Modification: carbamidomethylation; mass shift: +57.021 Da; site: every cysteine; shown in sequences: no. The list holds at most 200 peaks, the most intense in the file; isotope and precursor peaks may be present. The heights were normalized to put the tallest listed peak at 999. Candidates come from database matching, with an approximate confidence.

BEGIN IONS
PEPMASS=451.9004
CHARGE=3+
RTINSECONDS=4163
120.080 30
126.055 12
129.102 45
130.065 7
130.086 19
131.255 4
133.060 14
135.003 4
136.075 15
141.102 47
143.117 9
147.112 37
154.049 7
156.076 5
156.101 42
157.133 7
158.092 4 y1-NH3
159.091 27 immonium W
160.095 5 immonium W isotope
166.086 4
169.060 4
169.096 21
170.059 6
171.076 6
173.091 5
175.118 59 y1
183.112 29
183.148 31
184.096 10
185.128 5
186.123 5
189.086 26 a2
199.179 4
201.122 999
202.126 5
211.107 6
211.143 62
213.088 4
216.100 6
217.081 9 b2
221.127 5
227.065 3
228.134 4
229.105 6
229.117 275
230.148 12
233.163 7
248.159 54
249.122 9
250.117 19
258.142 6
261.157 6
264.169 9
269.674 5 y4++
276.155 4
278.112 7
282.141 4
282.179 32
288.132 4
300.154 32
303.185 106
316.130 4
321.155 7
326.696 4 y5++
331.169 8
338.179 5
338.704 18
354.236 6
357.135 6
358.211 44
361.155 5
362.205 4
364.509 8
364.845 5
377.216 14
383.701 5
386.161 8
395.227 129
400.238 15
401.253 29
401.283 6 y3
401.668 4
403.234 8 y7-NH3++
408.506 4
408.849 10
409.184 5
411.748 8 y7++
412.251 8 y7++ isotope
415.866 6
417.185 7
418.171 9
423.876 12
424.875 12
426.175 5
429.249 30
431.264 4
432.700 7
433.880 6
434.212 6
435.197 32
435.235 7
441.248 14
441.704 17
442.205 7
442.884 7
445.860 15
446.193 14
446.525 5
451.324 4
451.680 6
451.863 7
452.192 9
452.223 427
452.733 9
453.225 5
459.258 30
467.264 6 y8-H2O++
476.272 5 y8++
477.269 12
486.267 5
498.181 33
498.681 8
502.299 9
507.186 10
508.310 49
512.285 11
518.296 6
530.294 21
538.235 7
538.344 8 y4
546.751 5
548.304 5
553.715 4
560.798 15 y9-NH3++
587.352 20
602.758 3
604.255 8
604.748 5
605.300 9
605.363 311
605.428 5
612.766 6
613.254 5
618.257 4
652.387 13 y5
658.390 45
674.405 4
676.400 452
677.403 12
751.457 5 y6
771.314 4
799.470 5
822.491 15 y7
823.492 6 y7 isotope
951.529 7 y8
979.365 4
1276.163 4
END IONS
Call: SEWEAVNHLLR
Reliability: very likely
Chemical formula: C60H92N18O18; Explained intensity: 6%; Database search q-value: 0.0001; Taxon: Mus musculus; Measured neutral mass: 1352.679 Da

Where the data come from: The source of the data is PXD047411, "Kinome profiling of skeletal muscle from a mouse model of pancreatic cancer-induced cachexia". Species sampled: Mus musculus. Experimental condition: strain: C57BL/6J; material: quadriceps muscle; extract: multiplexed kinase inhibitor bead enrichment. Digest: trypsin. The instrument was Q Exactive HF, and the fragmentation method was HCD.